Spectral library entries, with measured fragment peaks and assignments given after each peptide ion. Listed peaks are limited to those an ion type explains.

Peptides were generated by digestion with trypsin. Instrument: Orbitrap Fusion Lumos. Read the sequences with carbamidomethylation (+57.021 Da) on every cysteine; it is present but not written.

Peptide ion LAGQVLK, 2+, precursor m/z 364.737
[101.071]=19 Q immonium
[129.102]=56 y1-H2O+
[130.086]=57 y1-NH3+
[147.113]=100 y1+
[157.133]=44 a2+
[185.129]=26 b2+
[214.155]=14 a3+
[242.150]=45 b3+
[352.197]=20 b4-H2O+
[353.182]=66 b4-NH3+
[359.265]=20 y3+
[370.209]=40 b4+
[451.265]=21 b5-H2O+
[469.312]=17 y4-H2O+
[470.298]=28 y4-NH3+
[487.322]=27 y4+
[598.359]=84 y6-NH3+
[615.383]=60 y6+
Reliability: high, 95%